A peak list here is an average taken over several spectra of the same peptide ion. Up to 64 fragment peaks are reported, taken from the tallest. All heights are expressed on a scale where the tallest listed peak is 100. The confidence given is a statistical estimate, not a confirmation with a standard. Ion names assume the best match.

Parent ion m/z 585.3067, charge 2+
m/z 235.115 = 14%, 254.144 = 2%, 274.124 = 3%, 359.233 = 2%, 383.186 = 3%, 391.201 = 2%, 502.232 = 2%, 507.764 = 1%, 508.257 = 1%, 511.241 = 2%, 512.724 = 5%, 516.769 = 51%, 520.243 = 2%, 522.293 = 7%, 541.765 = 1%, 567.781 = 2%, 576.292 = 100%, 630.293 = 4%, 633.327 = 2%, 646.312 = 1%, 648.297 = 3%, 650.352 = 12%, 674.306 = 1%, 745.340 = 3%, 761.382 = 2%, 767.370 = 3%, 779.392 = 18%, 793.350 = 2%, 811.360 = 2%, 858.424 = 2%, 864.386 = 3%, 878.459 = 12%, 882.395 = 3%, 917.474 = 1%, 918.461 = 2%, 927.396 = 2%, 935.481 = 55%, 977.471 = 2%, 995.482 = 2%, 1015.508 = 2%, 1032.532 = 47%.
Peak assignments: 359.233 y3 +AIR, 522.293 y4 +Y, 650.352 y5 +Q, 779.392 y6 +E, 878.459 y7 +V, 935.481 y8 +G, 1032.532 y9 +P, 516.769 y9^2, 235.115 b2 +HP, 391.201 b4 +GV, 520.243 b5 +E, 648.297 b6 +Q, 811.360 b7 +Y, 882.395 b8 +A, 995.482 b9 +I, 633.327 y5-NH3, 761.382 y6-H2O, 917.474 y8-H2O, 918.461 y8-NH3, 1015.508 y9-NH3, 507.764 y9-H2O^2, 508.257 y9-NH3^2, 274.124 b3-H2O, 502.232 b5-H2O, 630.293 b6-H2O, 793.350 b7-H2O, 864.386 b8-H2O, 977.471 b9-H2O, 576.292 precursor-H2O^2, 254.144 internal PGV, 383.186 internal PGVE, 511.241 internal PGVEQ, 674.306 internal PGVEQY
Possible identities:
  HPGVEQYAIR (99%)
Elemental formula: C52H80N16O15
Theoretical neutral mass: 1168.5989 Da
Bond coverage: 9 of 9
Order not fixed by the main ion series: none

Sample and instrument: The sample analysed here came from Zea mays. Fragmentation used: CID.